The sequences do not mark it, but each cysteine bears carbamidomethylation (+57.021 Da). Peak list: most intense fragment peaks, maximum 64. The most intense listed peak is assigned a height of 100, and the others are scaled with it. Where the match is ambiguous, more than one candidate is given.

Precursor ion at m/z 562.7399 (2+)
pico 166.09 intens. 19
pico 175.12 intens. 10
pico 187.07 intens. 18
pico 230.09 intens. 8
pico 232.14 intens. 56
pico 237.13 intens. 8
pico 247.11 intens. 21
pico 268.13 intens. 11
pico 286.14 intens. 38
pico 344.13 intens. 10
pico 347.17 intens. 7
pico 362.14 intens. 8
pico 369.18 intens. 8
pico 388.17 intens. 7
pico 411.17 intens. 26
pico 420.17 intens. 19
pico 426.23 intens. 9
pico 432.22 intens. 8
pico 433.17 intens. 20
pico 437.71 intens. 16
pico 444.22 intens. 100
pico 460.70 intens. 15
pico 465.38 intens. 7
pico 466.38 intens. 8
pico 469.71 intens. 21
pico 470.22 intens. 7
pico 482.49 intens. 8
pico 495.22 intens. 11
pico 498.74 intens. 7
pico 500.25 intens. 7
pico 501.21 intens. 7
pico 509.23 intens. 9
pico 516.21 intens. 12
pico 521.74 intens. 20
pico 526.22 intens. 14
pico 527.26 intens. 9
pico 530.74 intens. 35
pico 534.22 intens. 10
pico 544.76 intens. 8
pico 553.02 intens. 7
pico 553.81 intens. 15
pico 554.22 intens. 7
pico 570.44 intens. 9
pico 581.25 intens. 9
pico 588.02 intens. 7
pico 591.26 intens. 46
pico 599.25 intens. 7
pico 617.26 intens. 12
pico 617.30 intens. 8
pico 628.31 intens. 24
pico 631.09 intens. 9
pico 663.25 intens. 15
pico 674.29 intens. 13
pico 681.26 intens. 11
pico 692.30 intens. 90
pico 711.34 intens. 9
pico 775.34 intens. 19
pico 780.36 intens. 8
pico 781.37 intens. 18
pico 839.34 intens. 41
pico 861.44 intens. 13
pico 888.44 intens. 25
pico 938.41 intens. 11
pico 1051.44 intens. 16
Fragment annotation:
175.12  y1
187.07  b2
232.14  y2
247.11  internal VM[+15.9949]
268.13  b3-H2O
286.14  b3
347.17  y3
362.14  internal DVM[+15.9949]
369.18  b4-CH4SO
388.17  y7-CH4SO++
411.17  y7-H2O++
420.17  y7++
433.17  b4
437.71  y8-CH4SO++
444.22  y4
460.70  y8-H2O++
469.71  y8++
470.22  b5-CH4SO
516.21  b5-H2O
527.26  y5-CH4SO
530.74  prec-CH4SO++
534.22  b5
591.26  y5
617.26  b6-CH4SO
628.31  y6-CH4SO
663.25  b6-H2O
674.29  y6-H2O
681.26  b6
692.30  y6
775.34  y7-CH4SO
839.34  y7
938.41  y8
Proposed peptides: {"ADVM[+15.9949]TM[+15.9949]PDGR": 0.99}
Mods: oxidation on M4 and oxidation on M6
Calculated mass: 1123.4638 Da
Error: +1.3 ppm
Share of listed intensity explained: 69%
From protein: RNA recognition motif-containing protein (TGME49_262620, A0A125YHM2)
Protein's organism: Toxoplasma gondii
Order taken from the database: A1-D2

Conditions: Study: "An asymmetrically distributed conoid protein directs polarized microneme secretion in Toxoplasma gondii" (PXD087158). Material from Toxoplasma gondii ME49 was analysed. The sample: extract: streptavidin enrichment of biotinylated proteins, in-gel tryptic digest. The proteins underwent trypsin digestion.